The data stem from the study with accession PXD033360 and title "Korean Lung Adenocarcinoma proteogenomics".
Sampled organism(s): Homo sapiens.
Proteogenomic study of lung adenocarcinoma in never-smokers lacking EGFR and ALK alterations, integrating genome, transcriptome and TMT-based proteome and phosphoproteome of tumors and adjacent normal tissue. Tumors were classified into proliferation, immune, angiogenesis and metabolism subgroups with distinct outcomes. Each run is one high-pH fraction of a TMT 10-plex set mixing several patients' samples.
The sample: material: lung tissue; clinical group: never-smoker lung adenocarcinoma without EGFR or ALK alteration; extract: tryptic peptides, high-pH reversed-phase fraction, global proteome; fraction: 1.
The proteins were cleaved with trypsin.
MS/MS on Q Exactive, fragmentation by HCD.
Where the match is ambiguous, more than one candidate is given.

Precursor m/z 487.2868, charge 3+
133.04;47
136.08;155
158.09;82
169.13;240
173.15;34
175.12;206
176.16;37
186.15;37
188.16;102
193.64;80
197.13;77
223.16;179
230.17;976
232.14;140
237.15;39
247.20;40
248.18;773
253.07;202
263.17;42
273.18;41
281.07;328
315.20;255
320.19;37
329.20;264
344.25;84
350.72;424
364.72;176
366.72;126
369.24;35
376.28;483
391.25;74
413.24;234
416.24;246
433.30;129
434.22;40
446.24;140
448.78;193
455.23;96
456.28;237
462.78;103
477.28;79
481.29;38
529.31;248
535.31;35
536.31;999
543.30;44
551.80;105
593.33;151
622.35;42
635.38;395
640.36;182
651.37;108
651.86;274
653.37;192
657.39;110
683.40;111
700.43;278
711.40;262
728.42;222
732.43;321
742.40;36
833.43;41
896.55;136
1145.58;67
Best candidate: [+229.1629]-RSPSAPVC[+57.0215]K[+229.1629] 0.99
Modifications: a TMT 6/10/11-plex tag on the N-terminus, carbamidomethylation on C8 and a TMT 6/10/11-plex tag on K9; Calculated mass: 1458.8383 Da; Bond coverage: 7 of 8; Source protein: Protein FAM117B (FAM117B, Q6P1L5); Residues: 191-199; Measured neutral mass: 1458.839 Da
Marked peaks: y(2) = 536.31 | intact tag = 230.17 | y(1) = 376.28 | y(3) = 635.38 | y(4) = 732.43 | a(5) = 700.43 | b(4)(2+) = 329.20 | b(5)-NH3 = 711.40 | b(2)-NH3 = 456.28 | b(6)(2+) = 413.24 | b(5) = 728.42 | b(4)-NH3 = 640.36 | b(5)(2+) = 364.72 | y(4)(2+) = 366.72 | b(4) = 657.39 | b(7)(2+) = 462.78 | b(1)(2+) = 193.64 | immonium C(cam) = 133.04 | b(2)(2+) = 237.15 | p-H2O(3+) = 481.29 | b(4)-H2O(2+) = 320.19